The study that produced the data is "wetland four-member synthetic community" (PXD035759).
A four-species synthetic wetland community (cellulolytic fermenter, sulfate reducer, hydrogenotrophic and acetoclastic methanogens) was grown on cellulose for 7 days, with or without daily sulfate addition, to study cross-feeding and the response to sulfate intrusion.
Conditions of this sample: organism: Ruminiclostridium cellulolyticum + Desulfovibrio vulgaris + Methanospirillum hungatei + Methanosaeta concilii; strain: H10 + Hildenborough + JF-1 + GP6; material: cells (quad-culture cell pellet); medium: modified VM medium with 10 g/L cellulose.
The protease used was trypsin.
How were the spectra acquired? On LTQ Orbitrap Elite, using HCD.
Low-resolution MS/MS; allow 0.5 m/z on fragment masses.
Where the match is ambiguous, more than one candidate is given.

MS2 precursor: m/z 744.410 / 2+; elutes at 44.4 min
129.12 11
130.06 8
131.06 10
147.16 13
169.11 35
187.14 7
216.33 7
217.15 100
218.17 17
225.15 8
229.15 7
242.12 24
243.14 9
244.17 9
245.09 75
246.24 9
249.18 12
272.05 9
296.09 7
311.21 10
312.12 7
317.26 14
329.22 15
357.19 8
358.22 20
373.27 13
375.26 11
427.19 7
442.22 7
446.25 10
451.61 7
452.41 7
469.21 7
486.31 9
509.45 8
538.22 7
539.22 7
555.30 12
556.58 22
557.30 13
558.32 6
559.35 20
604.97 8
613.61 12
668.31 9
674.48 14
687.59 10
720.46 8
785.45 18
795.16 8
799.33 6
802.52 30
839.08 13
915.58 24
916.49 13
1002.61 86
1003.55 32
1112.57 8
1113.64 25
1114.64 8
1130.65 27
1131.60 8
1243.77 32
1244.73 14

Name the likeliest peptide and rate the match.
* IMLQSIQDLEVAK 99%

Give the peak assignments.
147.16 → y1
218.17 → y2
317.26 → y3
446.25 → y4
559.35 → y5
674.48 → y6
802.52 → y7
915.58 → y8
1002.61 → y9
1130.65 → y10
1243.77 → y11
245.09 → b2
358.22 → b3
486.31 → b4
129.12 → y1-H2O
785.45 → y7-NH3
1112.57 → y10-H2O
1113.64 → y10-NH3
469.21 → b4-NH3
555.30 → b5-H2O
217.15 → a2
916.49 → y8 M+1
1003.55 → y9 M+1
1114.64 → y10-NH3 M+1
1131.60 → y10 M+1
1244.73 → y11 M+1

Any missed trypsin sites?
There are none.

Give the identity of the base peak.
At m/z 217.15: a2, corresponding to the first 2 residues (IM), charge 1+, minus CO.